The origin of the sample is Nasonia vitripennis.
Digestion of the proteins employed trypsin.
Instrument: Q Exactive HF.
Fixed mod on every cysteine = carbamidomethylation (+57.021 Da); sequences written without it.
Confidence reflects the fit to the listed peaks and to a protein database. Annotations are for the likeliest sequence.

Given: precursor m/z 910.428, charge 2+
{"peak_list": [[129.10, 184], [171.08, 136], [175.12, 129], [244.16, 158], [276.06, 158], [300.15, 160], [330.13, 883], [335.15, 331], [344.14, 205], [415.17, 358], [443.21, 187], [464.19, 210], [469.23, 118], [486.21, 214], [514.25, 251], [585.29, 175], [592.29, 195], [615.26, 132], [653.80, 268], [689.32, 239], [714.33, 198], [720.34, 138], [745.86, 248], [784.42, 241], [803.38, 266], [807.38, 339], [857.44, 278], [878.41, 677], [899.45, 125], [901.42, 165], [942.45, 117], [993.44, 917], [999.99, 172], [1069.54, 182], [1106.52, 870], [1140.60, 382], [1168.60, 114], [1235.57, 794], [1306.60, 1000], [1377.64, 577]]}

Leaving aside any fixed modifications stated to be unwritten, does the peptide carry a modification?
Negative.

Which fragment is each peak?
{"y1": 175.12, "y2": 335.15, "y3": 464.19, "y4": 592.29, "y5": 720.34, "y6": 807.38, "y7": 878.41, "y8": 993.44, "y9": 1106.52, "y10": 1235.57, "y11": 1306.60, "y11++": 653.80, "y12": 1377.64, "y12++": 689.32, "y13++": 745.86, "y14++": 803.38, "b3": 330.13, "b4": 443.21, "b5": 514.25, "b6": 585.29, "b7": 714.33, "prec-H2O++": 901.42, "int(DLA)": 300.15, "int(DDL)": 344.14}

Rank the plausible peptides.
VDDLAAELDASQKECR (99%)